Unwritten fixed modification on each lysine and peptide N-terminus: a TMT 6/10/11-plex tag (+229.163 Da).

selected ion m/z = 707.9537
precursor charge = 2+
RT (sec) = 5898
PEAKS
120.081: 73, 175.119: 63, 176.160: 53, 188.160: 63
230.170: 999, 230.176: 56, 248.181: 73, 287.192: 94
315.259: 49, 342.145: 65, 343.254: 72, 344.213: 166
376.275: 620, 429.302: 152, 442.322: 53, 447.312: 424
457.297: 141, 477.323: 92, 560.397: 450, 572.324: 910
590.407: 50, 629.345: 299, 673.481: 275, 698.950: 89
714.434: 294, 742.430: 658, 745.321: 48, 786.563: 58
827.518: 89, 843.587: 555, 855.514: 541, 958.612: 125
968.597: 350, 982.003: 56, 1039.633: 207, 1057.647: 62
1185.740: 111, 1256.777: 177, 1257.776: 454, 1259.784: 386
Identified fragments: tag ion (230.170), b1 (287.192), b2 (344.213), y1 (376.275), a3 (429.302), y2 (447.312), b3 (457.297), y3 (560.397), b4 (572.324), b5 (629.345), y4 (673.481), prec-H2O²⁺ (698.950), a6 (714.434), b6 (742.430), y5 (786.563), a7 (827.518), y6 (843.587), b7 (855.514), y7 (958.612), b8 (968.597), b9 (1039.633)
Interpretation: GGLDGLILAK [near certain]
Mods: only the fixed ones
Calculated mass: 1413.8961 Da
Mass error: -2.3 ppm
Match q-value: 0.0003
Precursor neutral mass: 1413.893 Da

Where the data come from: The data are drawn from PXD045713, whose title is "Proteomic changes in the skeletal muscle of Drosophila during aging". Sample origin: Drosophila melanogaster. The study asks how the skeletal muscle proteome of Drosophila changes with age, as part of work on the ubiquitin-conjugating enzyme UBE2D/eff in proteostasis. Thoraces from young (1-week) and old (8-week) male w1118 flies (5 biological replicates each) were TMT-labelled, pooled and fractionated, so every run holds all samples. Sample conditions: run type: fraction series; strain: w1118; material: thorax (skeletal muscle), male; mixed conditions: age 1 week and 8 weeks; fraction: 3. Proteins were cut into peptides with trypsin. For these measurements the instrument was Orbitrap Fusion and fragmentation was done by HCD.